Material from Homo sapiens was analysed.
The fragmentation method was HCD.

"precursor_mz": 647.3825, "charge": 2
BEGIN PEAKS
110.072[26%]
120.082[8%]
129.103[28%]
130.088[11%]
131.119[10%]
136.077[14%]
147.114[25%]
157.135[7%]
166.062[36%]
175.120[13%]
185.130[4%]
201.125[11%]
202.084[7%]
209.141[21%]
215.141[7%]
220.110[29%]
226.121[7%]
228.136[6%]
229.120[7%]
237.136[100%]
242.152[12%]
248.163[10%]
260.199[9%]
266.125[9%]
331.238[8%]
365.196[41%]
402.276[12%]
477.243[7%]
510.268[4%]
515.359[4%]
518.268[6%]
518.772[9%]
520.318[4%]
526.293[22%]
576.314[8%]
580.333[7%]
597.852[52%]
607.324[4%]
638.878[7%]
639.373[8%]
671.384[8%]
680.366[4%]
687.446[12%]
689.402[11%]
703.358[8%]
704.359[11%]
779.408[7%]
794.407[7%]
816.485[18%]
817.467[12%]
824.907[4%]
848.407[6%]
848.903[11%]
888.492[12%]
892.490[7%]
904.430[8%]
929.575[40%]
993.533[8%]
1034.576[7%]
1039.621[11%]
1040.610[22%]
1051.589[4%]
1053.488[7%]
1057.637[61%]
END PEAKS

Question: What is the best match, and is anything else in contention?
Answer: VHQLEATIAALK [firm, 99%]

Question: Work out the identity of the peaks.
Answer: 110.072 imm(H), 129.103 y1-H2O, 130.088 y1-NH3, 147.114 y1, 157.135 int. IA-CO, 185.130 int. IA, 209.141 a2, 215.141 int. TI, 237.136 b2, 242.152 int. QL, 260.199 y2, 266.125 int. HQ, 331.238 y3, 365.196 b3, 402.276 y4, 515.359 y5, 520.318 y10-H2O++, 597.852 y11++, 607.324 b5, 638.878 precursor-NH3++, 687.446 y7, 779.408 b7, 816.485 y8, 892.490 b8, 929.575 y9, 1034.576 b10, 1039.621 y10-H2O, 1040.610 y10-NH3, 1057.637 y10

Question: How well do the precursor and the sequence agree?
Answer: The theoretical value, m/z 647.3799, yields a relative error of +4.0 ppm.

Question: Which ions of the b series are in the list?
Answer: b2, b3, b5, b7, b8 and b10.

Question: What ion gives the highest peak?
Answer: Peak m/z 237.136 -> b2: the first 2 residues (VH), charge 1+.

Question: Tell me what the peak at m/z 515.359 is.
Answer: The m/z 515.359 peak is y5, meaning the last 5 residues (IAALK), charge 1+.